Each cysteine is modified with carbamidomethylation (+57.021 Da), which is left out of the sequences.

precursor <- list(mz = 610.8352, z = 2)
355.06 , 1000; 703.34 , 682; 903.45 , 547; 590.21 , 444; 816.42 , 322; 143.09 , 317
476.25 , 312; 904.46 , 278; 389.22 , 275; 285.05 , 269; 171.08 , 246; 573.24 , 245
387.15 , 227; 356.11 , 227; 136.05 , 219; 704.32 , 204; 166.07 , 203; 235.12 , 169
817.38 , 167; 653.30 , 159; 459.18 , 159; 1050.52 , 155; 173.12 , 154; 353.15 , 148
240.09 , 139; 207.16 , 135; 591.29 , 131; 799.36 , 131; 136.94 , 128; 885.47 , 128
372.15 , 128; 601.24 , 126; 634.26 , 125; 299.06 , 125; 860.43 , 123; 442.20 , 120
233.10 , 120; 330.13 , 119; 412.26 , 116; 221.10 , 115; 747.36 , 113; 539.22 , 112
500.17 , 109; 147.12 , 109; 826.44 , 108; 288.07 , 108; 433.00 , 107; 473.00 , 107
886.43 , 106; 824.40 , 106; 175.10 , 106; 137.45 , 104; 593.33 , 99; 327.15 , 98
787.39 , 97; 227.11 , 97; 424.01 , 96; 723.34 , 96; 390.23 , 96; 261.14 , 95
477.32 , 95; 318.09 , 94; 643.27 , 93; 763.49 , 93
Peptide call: GLFSLLNSNQK
Chance of being right: 0.99
Calculated mass: 1219.6561 Da
Precursor mass error: -0.2 ppm
Bonds covered: 8 of 10
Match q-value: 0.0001
Protein: DSH-like (Tery_3461, Q10YX1)
Position in protein: 212-222
Organism: Trichodesmium erythraeum
Observed mass: 1219.656 Da
Matched peaks:
y6: 703.34
y8: 903.45
y5: 590.21
y7: 816.42
a2: 143.09
y4: 476.25
y8 iso1: 904.46
y3: 389.22
b2: 171.08
y5-NH3 or y10-H2O²⁺: 573.24
b4-H2O: 387.15
y6 iso1: 704.32
y7 iso1: 817.38
y4-NH3: 459.18
y9: 1050.52
y5 iso1: 591.29
y7-NH3: 799.36
y8-H2O: 885.47
y3-NH3: 372.15
b5-H2O: 500.17
y1: 147.12
y3 iso1: 390.23
y4 iso1: 477.32
b3: 318.09

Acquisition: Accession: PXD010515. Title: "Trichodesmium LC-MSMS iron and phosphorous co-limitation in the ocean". Organism: Trichodesmium erythraeum IMS101. Experimental condition: strain: IMS101. Proteins were proteolysed with trypsin. The data come from Orbitrap Fusion. MS2 resolution: low (0.5 m/z tolerance).